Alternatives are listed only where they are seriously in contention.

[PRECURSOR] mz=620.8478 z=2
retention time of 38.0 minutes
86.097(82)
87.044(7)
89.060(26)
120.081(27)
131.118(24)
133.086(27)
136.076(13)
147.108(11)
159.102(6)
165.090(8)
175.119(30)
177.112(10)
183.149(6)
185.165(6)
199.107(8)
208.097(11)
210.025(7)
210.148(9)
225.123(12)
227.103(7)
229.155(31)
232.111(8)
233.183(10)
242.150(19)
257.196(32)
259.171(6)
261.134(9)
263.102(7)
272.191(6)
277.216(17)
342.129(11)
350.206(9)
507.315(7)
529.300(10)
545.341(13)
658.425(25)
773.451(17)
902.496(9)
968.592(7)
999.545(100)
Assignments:
y1+: 175.119
y5+: 545.341
y6+: 658.425
y7+: 773.451
y8+: 902.496
y9+: 999.545
b2+: 242.150
b2-NH3+: 225.123
internal-PE-CO: 199.107
internal-PE: 227.103
internal-PED: 342.129
L/I immonium: 86.097
Match: LQPEDLGITVR 0.99
Elemental formula: C54H93N15O18
Mass error: -1.0 ppm
Intensity explained: 48%
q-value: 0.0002
Source protein: RNA-binding protein AU-1/Ribonuclease E/G domain-containing protein (LOC112281423, A0A2K1KNH8)
Position in protein: 1015-1025
Measured neutral mass: 1239.681 Da

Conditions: Conditions of this sample: organism: Physcomitrella patens. Digestion: trypsin. Mass spectrometer: Q Exactive.